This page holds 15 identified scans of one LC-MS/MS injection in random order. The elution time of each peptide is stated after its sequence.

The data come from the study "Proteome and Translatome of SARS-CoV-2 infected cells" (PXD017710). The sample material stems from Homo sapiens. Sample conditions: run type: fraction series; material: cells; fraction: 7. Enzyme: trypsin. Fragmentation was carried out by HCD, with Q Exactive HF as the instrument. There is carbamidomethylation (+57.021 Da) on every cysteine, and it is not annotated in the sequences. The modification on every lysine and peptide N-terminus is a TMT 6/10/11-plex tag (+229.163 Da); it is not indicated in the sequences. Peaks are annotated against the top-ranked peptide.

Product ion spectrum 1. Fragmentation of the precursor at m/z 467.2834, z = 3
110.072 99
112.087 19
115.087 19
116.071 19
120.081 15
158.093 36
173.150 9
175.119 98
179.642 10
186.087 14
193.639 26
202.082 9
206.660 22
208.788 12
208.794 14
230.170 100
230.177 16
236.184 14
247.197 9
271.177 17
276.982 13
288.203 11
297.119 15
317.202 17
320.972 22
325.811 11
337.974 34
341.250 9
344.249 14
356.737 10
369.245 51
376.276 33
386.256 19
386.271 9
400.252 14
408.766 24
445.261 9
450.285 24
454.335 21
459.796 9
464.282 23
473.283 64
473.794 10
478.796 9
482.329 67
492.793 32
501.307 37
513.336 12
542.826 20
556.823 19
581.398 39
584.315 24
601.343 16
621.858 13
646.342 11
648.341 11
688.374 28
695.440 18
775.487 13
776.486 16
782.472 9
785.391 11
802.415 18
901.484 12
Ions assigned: y1 (175.119), y2 (288.203), y4 (473.283), y5 (601.343), y6 (688.374), y7 (802.415), y8 (901.484), b1 (386.271), b1++ (193.639), b4++ (356.737), b5++ (400.252), b6++ (464.282), b7++ (492.793), b8++ (556.823), y1-NH3 (158.093), y2-NH3 (271.177), y5-NH3 (584.315), y7-NH3 (785.391), b2-NH3 (482.329), b3-NH3 (581.398), b4-NH3 (695.440), b5-NH3 (782.472), int QG (186.087), int NS (202.082), imm. R-NH3 (112.087), tag ion (230.170)
Sequence: RLVNSQGQLR
Conf.: firm, 99%
RT (min): 18.1

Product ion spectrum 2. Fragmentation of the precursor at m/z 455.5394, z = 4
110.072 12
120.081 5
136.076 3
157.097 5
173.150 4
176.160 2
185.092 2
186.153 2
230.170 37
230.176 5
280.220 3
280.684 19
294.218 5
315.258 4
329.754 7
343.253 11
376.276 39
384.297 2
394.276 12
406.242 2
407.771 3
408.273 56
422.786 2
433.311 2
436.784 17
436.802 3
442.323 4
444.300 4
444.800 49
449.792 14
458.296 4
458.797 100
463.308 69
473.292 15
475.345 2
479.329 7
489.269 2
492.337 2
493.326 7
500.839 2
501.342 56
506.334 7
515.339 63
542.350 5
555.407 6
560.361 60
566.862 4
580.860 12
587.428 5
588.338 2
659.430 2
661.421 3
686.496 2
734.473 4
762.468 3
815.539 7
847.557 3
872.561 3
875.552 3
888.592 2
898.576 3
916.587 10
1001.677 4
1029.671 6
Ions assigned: y1 (376.276), y2 (463.308), y3 (560.361), y3++ (280.684), y4 (659.430), b1 (587.428), b1++ (294.218), b2 (686.496), b3 (815.539), b3++ (408.273), b4 (916.587), b4++ (458.797), b5 (1029.671), b5++ (515.339), b6++ (580.860), y3-H2O (542.350), b4-H2O (898.576), b4-H2O++ (449.792), b5-H2O++ (506.334), a4 (888.592), a5 (1001.677), int PS-CO (157.097), int PS (185.092), tag ion (230.170)
Sequence: KVETLMVPSK
Conf.: firm, 99%
RT (min): 67.6

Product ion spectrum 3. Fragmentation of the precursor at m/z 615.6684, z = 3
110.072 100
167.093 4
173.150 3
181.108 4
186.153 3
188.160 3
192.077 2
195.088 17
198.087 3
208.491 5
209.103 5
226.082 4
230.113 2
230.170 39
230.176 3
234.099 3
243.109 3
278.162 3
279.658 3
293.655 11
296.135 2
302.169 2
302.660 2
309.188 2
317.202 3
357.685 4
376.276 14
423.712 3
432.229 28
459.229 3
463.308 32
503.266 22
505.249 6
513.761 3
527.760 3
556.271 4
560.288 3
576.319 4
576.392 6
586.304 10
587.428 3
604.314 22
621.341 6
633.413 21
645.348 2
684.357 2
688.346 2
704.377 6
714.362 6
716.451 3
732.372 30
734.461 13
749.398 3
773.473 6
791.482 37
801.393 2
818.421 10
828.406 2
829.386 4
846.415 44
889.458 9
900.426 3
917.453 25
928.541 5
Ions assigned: y1 (376.276), y2 (463.308), y3 (576.392), y4 (633.413), y5 (734.461), y6 (791.482), y7 (928.541), y10++ (621.341), b1 (317.202), b2 (432.229), b3 (503.266), b4 (604.314), b5 (732.372), b6 (846.415), b7 (917.453), b8++ (527.760), b9++ (556.271), y5-H2O (716.451), y6-H2O (773.473), b4-H2O (586.304), b5-H2O (714.362), b6-H2O (828.406), b6-NH3 (829.386), b7-NH3 (900.426), a4 (576.319), a5 (704.377), a6 (818.421), a7 (889.458), int HG-CO (167.093), int AH-CO (181.108), int HG (195.088), int AH (209.103), int TQ (230.113), int QN (243.109), int HGT (296.135), imm. H (110.072), tag ion (230.170)
Sequence: SDATQNAHGTGISK
Conf.: firm, 99%
RT (min): 18.4

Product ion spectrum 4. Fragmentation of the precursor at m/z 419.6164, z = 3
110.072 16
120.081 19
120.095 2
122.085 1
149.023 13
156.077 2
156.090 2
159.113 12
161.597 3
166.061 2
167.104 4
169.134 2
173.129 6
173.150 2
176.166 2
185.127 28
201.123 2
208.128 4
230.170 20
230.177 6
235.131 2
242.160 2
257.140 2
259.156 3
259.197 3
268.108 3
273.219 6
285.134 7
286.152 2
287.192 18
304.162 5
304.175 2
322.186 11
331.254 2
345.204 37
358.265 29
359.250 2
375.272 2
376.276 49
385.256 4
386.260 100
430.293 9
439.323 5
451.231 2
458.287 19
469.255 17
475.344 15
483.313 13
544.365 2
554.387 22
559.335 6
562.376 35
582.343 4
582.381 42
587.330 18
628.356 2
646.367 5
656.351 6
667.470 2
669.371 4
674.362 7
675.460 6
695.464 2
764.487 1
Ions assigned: y1 (376.276), y2 (475.344), y3 (562.376), y4 (675.460), b1 (287.192), b2 (386.260), b3 (483.313), b4 (582.381), b5 (695.464), y1-NH3 (359.250), y3-H2O (544.365), b6-H2O (764.487), a1 (259.197), a2 (358.265), a4 (554.387), a5 (667.470), int IS-CO (173.129), int IS (201.123), tag ion (230.170)
Sequence: GVPVISVK
Conf.: firm, 99%
RT (min): 73.1

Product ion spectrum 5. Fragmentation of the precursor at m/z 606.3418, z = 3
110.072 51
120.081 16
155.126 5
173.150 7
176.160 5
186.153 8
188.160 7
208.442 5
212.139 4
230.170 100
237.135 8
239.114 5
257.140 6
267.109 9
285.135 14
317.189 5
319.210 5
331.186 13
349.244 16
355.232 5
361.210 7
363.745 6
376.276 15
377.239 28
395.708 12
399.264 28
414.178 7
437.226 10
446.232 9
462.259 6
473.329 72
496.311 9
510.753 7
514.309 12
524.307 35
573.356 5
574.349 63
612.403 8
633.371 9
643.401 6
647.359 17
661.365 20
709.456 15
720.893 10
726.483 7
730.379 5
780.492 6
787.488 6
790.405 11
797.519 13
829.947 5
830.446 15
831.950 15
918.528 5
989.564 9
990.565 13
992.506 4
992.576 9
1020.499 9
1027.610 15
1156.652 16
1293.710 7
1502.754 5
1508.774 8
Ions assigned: y1 (376.276), y2 (473.329), y4 (726.483), y4++ (363.745), y5 (797.519), y5++ (399.264), y7 (1027.610), y7++ (514.309), y8 (1156.652), y9 (1293.710), y9++ (647.359), y10++ (720.893), b1 (377.239), b2 (524.307), b3 (661.365), b3++ (331.186), b4 (790.405), b4++ (395.708), b5++ (446.232), b6 (1020.499), b6++ (510.753), y3-NH3 (612.403), y4-NH3 (709.456), y4-NH3++ (355.232), y5-NH3 (780.492), b5-H2O++ (437.226), a1 (349.244), a2 (496.311), a3 (633.371), a6 (992.506), int HE-CO (239.114), int FH-CO (257.140), int HE (267.109), int FH (285.135), int FHE (414.178), imm. H (110.072), imm. F (120.081), tag ion (230.170)
Sequence: FFHETEAPRPK
Conf.: firm, 99%
RT (min): 38.8

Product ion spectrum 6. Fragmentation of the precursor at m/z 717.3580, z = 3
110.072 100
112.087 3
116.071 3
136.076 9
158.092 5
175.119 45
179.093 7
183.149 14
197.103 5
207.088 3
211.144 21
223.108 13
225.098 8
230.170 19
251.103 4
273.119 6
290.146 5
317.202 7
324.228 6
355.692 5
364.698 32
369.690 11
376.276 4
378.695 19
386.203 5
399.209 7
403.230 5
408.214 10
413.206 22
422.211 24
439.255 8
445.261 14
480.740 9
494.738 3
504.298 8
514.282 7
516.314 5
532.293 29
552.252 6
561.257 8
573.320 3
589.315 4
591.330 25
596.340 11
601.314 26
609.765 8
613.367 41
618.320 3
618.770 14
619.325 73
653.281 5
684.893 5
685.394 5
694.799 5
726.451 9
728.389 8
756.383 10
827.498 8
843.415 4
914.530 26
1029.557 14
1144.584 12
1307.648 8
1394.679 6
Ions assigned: y1 (175.119), y2 (290.146), y3 (403.230), y4 (516.314), y5 (613.367), y6 (726.451), y7 (827.498), y8 (914.530), y9 (1029.557), y10 (1144.584), y11 (1307.648), y12 (1394.679), b1 (317.202), b2 (445.261), b3 (532.293), b4 (619.325), b5 (756.383), b5++ (378.695), b6 (843.415), b6++ (422.211), b8++ (561.257), b9++ (618.770), y1-NH3 (158.092), y2-NH3 (273.119), y3-NH3 (386.203), y5-NH3 (596.340), b3-H2O (514.282), b4-H2O (601.314), b5-H2O++ (369.690), b6-H2O++ (413.206), b7-H2O++ (494.738), b8-H2O++ (552.252), b9-H2O++ (609.765), b10-H2O++ (653.281), a3 (504.298), a4 (591.330), a5 (728.389), int LP-CO (183.149), int SH-CO (197.103), int SH-H2O (207.088), int LP (211.144), int SY-CO (223.108), int SH (225.098), int SY (251.103), int LPL (324.228), int PLID (439.255), imm. H (110.072), imm. R-NH3 (112.087), imm. Y (136.076), tag ion (230.170)
Sequence: SQSSHSYDDSTLPLIDR
Conf.: firm, 99%
RT (min): 55.2

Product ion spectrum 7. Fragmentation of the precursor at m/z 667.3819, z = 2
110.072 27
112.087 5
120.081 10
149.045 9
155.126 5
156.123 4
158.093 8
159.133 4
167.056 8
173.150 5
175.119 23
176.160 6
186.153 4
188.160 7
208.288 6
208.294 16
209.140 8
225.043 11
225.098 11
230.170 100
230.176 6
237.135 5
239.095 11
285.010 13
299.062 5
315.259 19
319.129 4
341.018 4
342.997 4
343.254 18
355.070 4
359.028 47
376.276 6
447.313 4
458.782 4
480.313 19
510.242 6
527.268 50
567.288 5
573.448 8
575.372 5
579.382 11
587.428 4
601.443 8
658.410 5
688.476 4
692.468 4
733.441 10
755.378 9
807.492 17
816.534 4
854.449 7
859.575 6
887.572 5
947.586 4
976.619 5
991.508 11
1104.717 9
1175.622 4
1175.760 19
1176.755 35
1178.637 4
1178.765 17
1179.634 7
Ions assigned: y1 (175.119), y5 (527.268), y7 (755.378), y8 (854.449), y9 (991.508), b1 (343.254), b2 (480.313), b3 (579.382), b4 (692.468), b5 (807.492), y1-NH3 (158.093), y5-NH3 (510.242), a1 (315.259), imm. H (110.072), imm. R-NH3 (112.087), tag ion (230.170)
Sequence: IHVIDHSGAR
Conf.: firm, 99%
RT (min): 16.5

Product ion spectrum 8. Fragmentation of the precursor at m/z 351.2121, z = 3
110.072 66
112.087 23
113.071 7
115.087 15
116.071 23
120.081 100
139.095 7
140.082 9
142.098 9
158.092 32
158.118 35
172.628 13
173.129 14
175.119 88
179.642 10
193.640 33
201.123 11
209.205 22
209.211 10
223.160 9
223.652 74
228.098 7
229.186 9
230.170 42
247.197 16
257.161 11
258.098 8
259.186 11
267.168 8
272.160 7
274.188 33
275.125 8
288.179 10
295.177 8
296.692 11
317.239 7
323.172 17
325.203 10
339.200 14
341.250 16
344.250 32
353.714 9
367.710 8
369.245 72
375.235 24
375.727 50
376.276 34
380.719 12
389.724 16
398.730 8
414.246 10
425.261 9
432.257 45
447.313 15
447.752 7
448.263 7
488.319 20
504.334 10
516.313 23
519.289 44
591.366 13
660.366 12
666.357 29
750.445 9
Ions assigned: y1 (175.119), y2 (274.188), y3 (375.235), y4 (432.257), y5 (519.289), y6 (666.357), b1++ (193.640), b4++ (339.200), b5++ (389.724), y1-NH3 (158.092), y2-NH3 (257.161), y4-H2O (414.246), b2-NH3 (516.313), b4-NH3 (660.366), b5-H2O++ (380.719), imm. R-NH3 (112.087), imm. F (120.081), tag ion (230.170)
Sequence: RFSGTVR
Conf.: firm, 99%
RT (min): 12.3

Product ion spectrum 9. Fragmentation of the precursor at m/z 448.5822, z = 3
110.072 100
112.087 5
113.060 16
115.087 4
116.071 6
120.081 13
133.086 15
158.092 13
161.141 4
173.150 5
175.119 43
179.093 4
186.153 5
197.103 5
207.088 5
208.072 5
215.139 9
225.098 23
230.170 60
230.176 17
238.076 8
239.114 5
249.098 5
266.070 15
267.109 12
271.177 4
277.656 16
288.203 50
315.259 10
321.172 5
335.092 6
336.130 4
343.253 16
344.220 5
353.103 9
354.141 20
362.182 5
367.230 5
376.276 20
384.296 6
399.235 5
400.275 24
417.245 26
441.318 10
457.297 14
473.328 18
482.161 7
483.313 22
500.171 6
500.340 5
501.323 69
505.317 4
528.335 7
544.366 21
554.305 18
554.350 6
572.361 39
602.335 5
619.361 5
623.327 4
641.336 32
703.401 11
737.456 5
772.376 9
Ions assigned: y1 (175.119), y2 (288.203), y3 (417.245), y4 (554.305), y4++ (277.656), y5 (641.336), y5++ (321.172), y6 (772.376), b1 (343.253), b2 (400.275), b3 (501.323), b4 (572.361), b5 (703.401), y1-NH3 (158.092), y2-NH3 (271.177), y3-H2O (399.235), y5-H2O (623.327), b3-H2O (483.313), b4-H2O (554.350), a1 (315.259), a3 (473.328), a4 (544.366), int SH-CO (197.103), int SH-H2O (207.088), int SH (225.098), int HE-CO (239.114), int HE-H2O (249.098), int HE (267.109), int SHE-H2O (336.130), int SHE (354.141), imm. H (110.072), imm. R-NH3 (112.087), tag ion (230.170)
Sequence: LGTAMSHEIR
Conf.: firm, 99%
RT (min): 34.1

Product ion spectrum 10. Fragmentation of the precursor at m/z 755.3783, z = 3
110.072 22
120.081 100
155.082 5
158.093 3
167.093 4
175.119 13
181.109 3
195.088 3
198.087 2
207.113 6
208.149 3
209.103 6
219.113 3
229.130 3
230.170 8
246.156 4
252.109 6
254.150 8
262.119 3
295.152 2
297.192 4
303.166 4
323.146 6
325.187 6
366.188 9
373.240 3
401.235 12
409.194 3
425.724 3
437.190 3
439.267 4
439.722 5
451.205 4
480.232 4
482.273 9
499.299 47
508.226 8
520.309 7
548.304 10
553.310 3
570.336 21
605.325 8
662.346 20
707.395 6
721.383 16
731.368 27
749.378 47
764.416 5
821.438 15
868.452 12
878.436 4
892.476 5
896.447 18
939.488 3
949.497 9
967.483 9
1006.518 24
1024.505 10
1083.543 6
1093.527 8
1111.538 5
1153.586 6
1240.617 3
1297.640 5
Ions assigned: y1 (175.119), y2 (246.156), y5 (499.299), y6 (570.336), y7 (707.395), y8 (764.416), y9 (821.438), y10 (892.476), y11 (949.497), y12 (1006.518), y13 (1153.586), y14 (1240.617), y15 (1297.640), b2 (401.235), b3 (548.304), b4 (605.325), b5 (662.346), b6 (749.378), b7 (896.447), b8 (967.483), b9 (1024.505), b10 (1111.538), y1-NH3 (158.093), y2-NH3 (229.130), y5-NH3 (482.273), y6-NH3 (553.310), b6-H2O (731.368), b7-H2O (878.436), b10-H2O (1093.527), a2 (373.240), a3 (520.309), a6 (721.383), a7 (868.452), a8 (939.488), a10 (1083.543), int PG (155.082), int GH-CO (167.093), int HA-CO (181.109), int GH (195.088), int HA (209.103), int FA (219.113), int GGH (252.109), int PGV (254.150), int NF (262.119), int AGGH (323.146), int APGV (325.187), imm. H (110.072), imm. F (120.081), tag ion (230.170)
Sequence: GNFGGSFAGSFGGAGGHAPGVAR
Conf.: firm, 99%
RT (min): 66.4

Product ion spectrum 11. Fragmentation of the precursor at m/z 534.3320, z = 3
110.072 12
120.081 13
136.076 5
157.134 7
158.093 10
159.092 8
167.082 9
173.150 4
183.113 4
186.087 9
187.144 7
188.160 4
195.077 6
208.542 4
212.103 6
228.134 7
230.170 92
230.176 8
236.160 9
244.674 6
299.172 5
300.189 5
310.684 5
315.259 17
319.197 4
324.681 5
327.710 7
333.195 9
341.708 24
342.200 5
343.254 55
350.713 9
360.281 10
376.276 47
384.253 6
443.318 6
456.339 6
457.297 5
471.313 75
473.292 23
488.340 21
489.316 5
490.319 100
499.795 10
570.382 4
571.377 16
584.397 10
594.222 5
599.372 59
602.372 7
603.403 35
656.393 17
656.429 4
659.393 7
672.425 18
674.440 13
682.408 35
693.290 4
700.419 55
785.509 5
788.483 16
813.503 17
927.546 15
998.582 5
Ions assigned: y1 (376.276), y2 (490.319), y3 (603.403), y4 (674.440), y5 (788.483), b1 (343.254), b2 (471.313), b3 (599.372), b4 (700.419), b5 (813.503), b6 (927.546), b7 (998.582), y2-NH3 (473.292), y4-H2O (656.429), b4-H2O (682.408), a1 (315.259), a2 (443.318), a3 (571.377), a4 (672.425), a5 (785.509), int NA-CO (158.093), int NA (186.087), int LN (228.134), int LNA (299.172), tag ion (230.170)
Sequence: LQQTLNALNK
Conf.: firm, 99%
RT (min): 83.6

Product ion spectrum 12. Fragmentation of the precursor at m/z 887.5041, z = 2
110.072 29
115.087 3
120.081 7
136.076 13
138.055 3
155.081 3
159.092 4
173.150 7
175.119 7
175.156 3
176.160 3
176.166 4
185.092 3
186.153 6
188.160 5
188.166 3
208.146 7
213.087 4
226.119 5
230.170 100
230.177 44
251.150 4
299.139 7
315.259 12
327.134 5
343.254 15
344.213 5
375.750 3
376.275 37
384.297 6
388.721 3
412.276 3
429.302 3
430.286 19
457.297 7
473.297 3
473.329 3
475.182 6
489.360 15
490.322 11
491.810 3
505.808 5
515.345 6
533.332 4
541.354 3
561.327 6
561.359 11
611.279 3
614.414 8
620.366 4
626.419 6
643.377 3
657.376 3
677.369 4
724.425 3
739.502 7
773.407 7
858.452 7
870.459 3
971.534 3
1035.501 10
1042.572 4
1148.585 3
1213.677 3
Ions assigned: y1 (376.275), y2 (489.360), y3 (626.419), y4 (739.502), y8 (1213.677), b1 (343.254), b2 (430.286), b3 (561.327), b5 (773.407), b7 (1035.501), b8 (1148.585), b2-H2O (412.276), a1 (315.259), a3 (533.332), int PDFD (475.182), imm. H (110.072), imm. F (120.081), tag ion (230.170)
Sequence: ISMPDFDLHLK
Conf.: firm, 99%
RT (min): 112.1

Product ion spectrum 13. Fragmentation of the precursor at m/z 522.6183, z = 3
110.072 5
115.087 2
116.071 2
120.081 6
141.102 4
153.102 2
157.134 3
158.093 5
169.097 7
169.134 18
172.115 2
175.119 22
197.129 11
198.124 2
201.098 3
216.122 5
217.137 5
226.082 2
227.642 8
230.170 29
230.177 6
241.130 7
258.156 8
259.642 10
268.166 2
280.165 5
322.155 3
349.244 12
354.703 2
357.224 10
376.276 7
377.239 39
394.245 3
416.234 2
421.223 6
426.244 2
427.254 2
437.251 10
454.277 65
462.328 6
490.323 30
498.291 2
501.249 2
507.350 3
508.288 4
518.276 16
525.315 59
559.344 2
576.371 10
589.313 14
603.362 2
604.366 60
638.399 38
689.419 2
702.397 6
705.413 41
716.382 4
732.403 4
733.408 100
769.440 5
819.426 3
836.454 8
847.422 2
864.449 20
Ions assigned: y1 (175.119), y2 (322.155), y3 (421.223), y4 (518.276), y4++ (259.642), y5 (589.313), y6 (702.397), b1 (377.239), b2 (490.323), b3 (604.366), b4 (733.408), b5 (864.449), y1-NH3 (158.093), y2-CH4SO (258.156), y3-CH4SO (357.224), y4-CH4SO (454.277), y4-NH3 (501.249), y4-CH4SO++ (227.642), y5-CH4SO (525.315), y6-CH4SO (638.399), y7-CH4SO (769.440), b4-NH3 (716.382), b5-NH3 (847.422), a1 (349.244), a2 (462.328), a3 (576.371), a4 (705.413), a5 (836.454), int AP-CO (141.102), int AP (169.097), int PV-CO (169.134), int PV (197.129), int APV (268.166), imm. F (120.081), tag ion (230.170)
Sequence: FLNEMIAPVM(+15.99)R
Conf.: firm, 99%
RT (min): 100.4

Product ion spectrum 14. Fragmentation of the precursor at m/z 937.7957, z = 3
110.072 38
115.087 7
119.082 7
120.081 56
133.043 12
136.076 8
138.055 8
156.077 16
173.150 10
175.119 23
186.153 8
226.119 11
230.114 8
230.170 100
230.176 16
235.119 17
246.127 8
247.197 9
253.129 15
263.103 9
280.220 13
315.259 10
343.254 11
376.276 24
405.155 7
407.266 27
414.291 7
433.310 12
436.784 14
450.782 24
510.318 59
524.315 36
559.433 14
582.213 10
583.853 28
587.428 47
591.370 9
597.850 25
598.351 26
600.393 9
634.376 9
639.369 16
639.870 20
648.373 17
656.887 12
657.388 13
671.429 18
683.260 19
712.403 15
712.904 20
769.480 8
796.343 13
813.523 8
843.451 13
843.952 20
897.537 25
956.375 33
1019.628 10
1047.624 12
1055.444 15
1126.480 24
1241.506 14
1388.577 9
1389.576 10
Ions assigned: y1 (175.119), y4 (582.213), y5 (683.260), y6 (796.343), y7 (956.375), y8 (1055.444), y9 (1126.480), y10 (1241.506), y11 (1388.577), b1 (587.428), b3 (813.523), b3++ (407.266), b4++ (450.782), b5 (1047.624), b5++ (524.315), b6++ (597.850), b7++ (648.373), b8++ (712.403), b10++ (843.451), y3-NH3 (405.155), b7-H2O++ (639.369), a1 (559.433), a5 (1019.628), int TQ (230.114), int FD (263.103), imm. F (120.081), imm. C(cam) (133.043), tag ion (230.170), b6++ 13C (598.351), b7-H2O++ 13C (639.870), b8++ 13C (712.904), b10++ 13C (843.952), y11 13C (1389.576)
Sequence: KPESFFTQFDAVCLTCCSR
Conf.: firm, 99%
RT (min): 110.6

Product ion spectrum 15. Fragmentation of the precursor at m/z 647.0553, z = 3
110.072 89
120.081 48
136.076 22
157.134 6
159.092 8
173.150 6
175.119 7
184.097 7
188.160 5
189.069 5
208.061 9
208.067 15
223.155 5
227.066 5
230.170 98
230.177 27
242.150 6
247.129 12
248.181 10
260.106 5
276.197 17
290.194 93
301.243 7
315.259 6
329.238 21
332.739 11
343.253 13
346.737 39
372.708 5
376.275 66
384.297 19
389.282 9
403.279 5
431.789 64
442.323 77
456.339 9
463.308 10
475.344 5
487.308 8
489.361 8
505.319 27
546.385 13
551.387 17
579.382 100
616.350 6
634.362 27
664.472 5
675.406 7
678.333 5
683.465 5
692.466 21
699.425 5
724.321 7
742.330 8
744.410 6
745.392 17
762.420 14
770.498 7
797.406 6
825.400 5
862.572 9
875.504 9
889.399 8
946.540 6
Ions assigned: y1 (376.275), y2 (505.319), y3 (634.362), y4 (762.420), y5 (875.504), y6 (946.540), b1 (329.238), b2 (442.323), b3 (579.382), b3++ (290.194), b4 (692.466), b4++ (346.737), b5++ (403.279), b6 (862.572), b6++ (431.789), y2-H2O (487.308), y3-H2O (616.350), y4-H2O (744.410), y4-NH3 (745.392), y4-H2O++ (372.708), a1 (301.243), a3 (551.387), a4 (664.472), int GM (189.069), int LQ (242.150), int GMA (260.106), imm. H (110.072), tag ion (230.170)
Sequence: VLHLIGMALQEEK
Conf.: firm, 99%
RT (min): 118.8